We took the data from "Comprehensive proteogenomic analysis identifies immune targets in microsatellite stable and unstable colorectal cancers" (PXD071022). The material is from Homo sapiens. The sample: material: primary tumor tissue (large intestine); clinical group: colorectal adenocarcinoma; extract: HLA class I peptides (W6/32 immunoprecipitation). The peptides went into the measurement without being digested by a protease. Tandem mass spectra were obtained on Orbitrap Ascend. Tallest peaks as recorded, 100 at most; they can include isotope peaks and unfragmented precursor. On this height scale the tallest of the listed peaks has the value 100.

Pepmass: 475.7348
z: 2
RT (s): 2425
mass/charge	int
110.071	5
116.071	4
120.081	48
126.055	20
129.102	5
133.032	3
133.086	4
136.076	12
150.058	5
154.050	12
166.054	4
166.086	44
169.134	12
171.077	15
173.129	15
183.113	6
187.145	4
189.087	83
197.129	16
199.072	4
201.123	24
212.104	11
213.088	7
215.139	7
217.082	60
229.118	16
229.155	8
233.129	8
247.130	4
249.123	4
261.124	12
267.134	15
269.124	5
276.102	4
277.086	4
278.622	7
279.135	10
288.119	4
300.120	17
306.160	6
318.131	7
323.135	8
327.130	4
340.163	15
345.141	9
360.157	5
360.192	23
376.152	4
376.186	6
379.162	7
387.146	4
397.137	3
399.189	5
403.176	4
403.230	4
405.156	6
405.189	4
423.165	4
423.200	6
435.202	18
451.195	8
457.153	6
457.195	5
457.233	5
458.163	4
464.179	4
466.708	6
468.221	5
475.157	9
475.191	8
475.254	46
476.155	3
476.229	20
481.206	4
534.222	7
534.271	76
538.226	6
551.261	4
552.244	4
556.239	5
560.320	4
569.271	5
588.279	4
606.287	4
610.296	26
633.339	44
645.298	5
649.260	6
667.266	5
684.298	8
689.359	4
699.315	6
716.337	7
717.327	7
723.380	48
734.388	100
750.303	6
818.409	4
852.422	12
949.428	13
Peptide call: SETVVERM
Certainty: near certain
PTMs: none; Precursor error: +1.2 ppm; Explained intensity: 34%; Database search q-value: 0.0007; Taxon: Homo sapiens; Precursor neutral mass: 949.455 Da
Fragment annotation: 150.058 = y1; 306.160 = y2; 435.202 = y3; 534.271 = y4; 633.339 = y5; 734.388 = y6; 217.082 = b2; 318.131 = b3; 199.072 = b2-H2O; 300.120 = b3-H2O; 399.189 = b4-H2O; 189.087 = a2